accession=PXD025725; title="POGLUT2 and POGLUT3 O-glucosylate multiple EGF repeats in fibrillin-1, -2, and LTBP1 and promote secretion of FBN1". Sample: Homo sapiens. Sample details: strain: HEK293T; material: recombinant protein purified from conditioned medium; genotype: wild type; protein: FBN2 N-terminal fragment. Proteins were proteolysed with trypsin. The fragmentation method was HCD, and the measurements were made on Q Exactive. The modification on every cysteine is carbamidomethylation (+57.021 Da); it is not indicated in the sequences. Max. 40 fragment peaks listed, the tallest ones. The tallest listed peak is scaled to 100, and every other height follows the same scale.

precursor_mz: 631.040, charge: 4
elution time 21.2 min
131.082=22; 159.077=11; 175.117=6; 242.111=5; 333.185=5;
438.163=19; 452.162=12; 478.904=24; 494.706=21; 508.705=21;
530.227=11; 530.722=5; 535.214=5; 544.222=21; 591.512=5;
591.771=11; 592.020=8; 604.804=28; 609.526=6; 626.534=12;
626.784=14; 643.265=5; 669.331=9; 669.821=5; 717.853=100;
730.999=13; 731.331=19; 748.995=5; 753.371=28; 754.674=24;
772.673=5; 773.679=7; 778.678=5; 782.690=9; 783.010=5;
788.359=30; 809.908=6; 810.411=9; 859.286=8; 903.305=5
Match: SATAGSEGGFLAPEYREEGAAVASR, carrying a calcium ion in place of two protons (+37.947 Da) at an undetermined site, 0.40
Precursor neutral mass: 2520.131 Da
Ion assignments: 131.082 (a2+), 159.077 (b2+), 175.117 (y1+), 242.111 (b3-H2O+), 333.185 (y3+), 478.904 (y13+++), 604.804 (y11++), 626.534 (prec-H2O++++), 626.784 (prec-NH3++++), 669.331 (y12++), 717.853 (y13++), 730.999 (y21+++), 731.331 (y21+++ M+1), 753.371 (y14++), 754.674 (y22+++), 788.359 (y23+++), 809.908 (y15++), 810.411 (y15++ M+1), 903.305 (b10+)